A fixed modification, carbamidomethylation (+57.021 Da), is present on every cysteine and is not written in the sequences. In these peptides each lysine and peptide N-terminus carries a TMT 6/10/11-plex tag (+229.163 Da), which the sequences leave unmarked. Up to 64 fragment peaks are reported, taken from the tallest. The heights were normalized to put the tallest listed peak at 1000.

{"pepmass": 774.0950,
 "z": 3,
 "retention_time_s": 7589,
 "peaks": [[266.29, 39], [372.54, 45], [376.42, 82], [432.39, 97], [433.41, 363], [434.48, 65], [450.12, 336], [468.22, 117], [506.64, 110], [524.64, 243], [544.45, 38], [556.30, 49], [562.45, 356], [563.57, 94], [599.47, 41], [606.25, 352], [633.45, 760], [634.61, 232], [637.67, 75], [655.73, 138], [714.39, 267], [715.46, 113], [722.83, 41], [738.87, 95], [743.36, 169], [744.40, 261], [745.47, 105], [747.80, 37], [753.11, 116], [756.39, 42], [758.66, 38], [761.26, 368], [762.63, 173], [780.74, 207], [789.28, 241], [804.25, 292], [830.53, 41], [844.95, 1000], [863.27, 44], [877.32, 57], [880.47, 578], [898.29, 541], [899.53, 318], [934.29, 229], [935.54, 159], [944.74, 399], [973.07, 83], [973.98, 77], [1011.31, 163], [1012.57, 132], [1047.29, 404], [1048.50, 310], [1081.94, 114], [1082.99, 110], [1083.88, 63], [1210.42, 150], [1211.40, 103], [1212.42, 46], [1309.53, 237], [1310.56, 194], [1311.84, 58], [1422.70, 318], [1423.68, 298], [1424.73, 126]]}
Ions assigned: y2 +GK = 433.41, y3 +E = 562.45, y4 +A = 633.45, y5 +Q = 761.26, y6 +H = 898.29, y6^2 = 450.12, y7 +I = 1011.31, y8^2 +V = 556.30, y9^2 +Y = 637.67, y11^2 +GI = 722.83, y12^2 +Y = 804.25, b3 +QQL = 599.47, b4 +D = 714.39, b5 +Y = 877.32, b6 +G = 934.29, b7 +I = 1047.29, b8 +Y = 1210.42, b8^2 = 606.25, b9 +V = 1309.53, b9^2 = 655.73, b10 +I = 1422.70, b11^2 +H = 780.74, b12^2 +Q = 844.95, b14^2 +AE = 944.74, y5-H2O = 743.36, y5-NH3 = 744.40, b2-H2O = 468.22, b13^2 or y6-H2O = 880.47, b15^2 or y15-H2O^2 = 973.07, y2 iso1 = 434.48, y3 iso1 = 563.57, y4 iso1 = 634.61, b4 iso1 = 715.46, y5-NH3 iso1 = 745.47, b8 iso1 = 1211.40, b9 iso1 = 1310.56, b10 iso1 = 1423.68
First choice: QQLDYGIYVIHQAEGK (confidence 0.99)
Modifications: only the fixed ones | Formula: C100[13C]8H168N24[15N]2O30 | Error: +0.1 ppm | Intensity explained: 76% | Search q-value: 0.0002 | Order not shown by the fragments: Q1-L3, G15-K16

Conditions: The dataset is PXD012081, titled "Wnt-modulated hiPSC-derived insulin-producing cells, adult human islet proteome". The sample under study is from Homo sapiens. Peptides were produced with trypsin as the protease. The spectra come from Orbitrap Fusion, and fragmentation was by CID. MS2 resolution: low (0.5 m/z tolerance).